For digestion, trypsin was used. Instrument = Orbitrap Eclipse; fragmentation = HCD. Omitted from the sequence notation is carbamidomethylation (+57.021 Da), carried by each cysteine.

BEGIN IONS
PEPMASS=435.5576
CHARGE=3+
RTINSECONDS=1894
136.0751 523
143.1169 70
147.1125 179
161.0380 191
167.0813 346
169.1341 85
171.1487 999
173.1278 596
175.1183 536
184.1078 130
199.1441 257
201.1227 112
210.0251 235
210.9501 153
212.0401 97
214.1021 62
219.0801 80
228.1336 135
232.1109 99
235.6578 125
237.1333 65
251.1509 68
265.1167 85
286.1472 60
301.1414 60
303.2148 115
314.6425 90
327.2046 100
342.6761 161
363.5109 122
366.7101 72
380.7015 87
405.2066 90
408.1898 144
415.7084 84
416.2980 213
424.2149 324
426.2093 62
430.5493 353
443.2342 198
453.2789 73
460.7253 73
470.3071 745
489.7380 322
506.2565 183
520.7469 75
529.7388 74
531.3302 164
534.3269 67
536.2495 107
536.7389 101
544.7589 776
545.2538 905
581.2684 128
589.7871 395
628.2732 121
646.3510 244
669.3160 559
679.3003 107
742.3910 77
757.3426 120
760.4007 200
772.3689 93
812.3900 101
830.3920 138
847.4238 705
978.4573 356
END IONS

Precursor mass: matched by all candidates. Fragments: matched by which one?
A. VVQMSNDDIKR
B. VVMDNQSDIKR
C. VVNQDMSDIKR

A, i.e. VVQMSNDDIKR. Matches among the b and y ions: 13 for A, 5 for B and 5 for C.

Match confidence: high, 99%
Assignments: 175.1183: y1, 303.2148: y2, 416.2980: y3, 531.3302: y4, 646.3510: y5, 760.4007: y6, 380.7015: y6²⁺, 847.4238: y7, 424.2149: y7²⁺, 978.4573: y8, 489.7380: y8²⁺, 199.1441: b2, 327.2046: b3, 742.3910: y6-H2O, 830.3920: y7-NH3, 415.7084: y7-NH3²⁺, 544.7589: y9-H2O²⁺, 545.2538: y9-NH3²⁺, 171.1487: a2, 219.0801: MS internal, 228.1336: VQ internal